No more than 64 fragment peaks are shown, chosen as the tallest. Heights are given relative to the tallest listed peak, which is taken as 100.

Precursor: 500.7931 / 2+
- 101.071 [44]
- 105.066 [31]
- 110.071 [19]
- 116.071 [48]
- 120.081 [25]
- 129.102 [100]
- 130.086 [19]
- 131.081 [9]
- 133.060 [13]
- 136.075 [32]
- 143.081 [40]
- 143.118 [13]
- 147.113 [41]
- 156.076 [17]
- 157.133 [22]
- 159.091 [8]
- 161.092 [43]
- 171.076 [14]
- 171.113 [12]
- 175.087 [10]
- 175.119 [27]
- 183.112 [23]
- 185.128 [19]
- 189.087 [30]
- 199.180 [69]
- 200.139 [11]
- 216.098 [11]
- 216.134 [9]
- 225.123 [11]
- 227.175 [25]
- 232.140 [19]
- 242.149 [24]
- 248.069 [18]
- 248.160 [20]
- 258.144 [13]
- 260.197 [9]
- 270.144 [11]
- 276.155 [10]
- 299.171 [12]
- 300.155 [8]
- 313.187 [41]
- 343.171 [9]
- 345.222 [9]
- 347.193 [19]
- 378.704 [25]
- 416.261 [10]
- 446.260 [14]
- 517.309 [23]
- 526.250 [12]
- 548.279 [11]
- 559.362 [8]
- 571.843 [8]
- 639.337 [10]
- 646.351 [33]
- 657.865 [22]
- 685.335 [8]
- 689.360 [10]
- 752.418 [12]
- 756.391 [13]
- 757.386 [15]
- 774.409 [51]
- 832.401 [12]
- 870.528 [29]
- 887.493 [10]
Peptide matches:
#1 ILQETAIGR: confident
Modified residues: none
Molecular formula: C43H77N13O14
Theoretical neutral mass: 999.5713 Da
Explained intensity: 31%
Cleavages seen: 8 of 8
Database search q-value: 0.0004
Neutral mass: 999.572 Da
Peptide ends: one end was not made by the enzyme
Residues the ladder does not order: none
Assignments:
| m/z | ion |
|---|---|
| 101.071 | Imm-Q |
| 175.119 | y_1 |
| 199.180 | a_2 |
| 227.175 | b_2 |
| 232.140 | y_2 |
| 242.149 | internal-AIG |
| 345.222 | y_3 |
| 378.704 | y_7-18^2+ |
| 416.261 | y_4 |
| 517.309 | y_5 |
| 639.337 | b_6-17 |
| 646.351 | y_6 |
| 752.418 | b_7-17 |
| 756.391 | y_7-18 |
| 757.386 | y_7-17 |
| 774.409 | y_7 |
| 887.493 | y_8 |

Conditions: Sample species: Arabidopsis thaliana. Conditions of this sample: material: anthers; time: flower stage 12-15; genotype: QQS overexpression (35S:QQS-GFP); extract: anti-GFP immunoprecipitation. Digestion was done with trypsin. For these measurements the instrument was LTQ and fragmentation was done by HCD.